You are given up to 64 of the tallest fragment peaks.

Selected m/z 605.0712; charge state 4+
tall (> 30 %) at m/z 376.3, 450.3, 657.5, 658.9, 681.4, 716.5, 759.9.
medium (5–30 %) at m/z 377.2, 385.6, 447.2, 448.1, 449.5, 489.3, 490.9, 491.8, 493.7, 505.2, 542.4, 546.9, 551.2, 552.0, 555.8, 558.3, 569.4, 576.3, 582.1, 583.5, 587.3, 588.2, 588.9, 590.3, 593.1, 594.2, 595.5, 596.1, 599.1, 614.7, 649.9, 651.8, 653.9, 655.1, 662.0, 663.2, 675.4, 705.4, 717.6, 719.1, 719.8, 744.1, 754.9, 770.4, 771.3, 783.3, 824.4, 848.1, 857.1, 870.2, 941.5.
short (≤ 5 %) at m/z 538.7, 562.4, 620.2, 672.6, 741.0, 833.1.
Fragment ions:
m/z 376.3: y1
m/z 447.2: y2
m/z 576.3: y3
m/z 705.4: y4
m/z 658.9: y9++
m/z 716.5: y10++
m/z 759.9: y11++
m/z 824.4: y12++
m/z 657.5: b5
m/z 770.4: b6
m/z 450.3: b7++
m/z 551.2: b9++
m/z 681.4: b11++
m/z 754.9: b12++
m/z 857.1: b14++
m/z 542.4: b9-H2O++
m/z 377.2: y1 13C
m/z 448.1: y2 13C
m/z 771.3: b6 13C
Interpretation: [+229.1629]-AVSAVLESDPYFGFEEAK[+229.1629]
Estimated probability: 0.99
Modified residues: a TMT 6/10/11-plex tag on the N-terminus and a TMT 6/10/11-plex tag on K18
Elemental formula: C106[13C]8H171N21[15N]2O34
Calculated monoisotopic mass: 2416.2568 Da
Matched intensity: 55%
Cleavages seen: 11 of 17
Protein: 4'-phosphopantetheine phosphatase (PANK4, Q9NVE7)
Position in protein: 573-590
Taxon: Homo sapiens
Precursor neutral mass: 2416.256 Da

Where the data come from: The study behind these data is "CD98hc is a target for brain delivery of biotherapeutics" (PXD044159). Material from Homo sapiens was analysed. Proteins were digested with trypsin. Fragmentation by CID; spectra measured on Orbitrap Fusion. Fragments were measured at unit resolution, so match them within 0.5 m/z.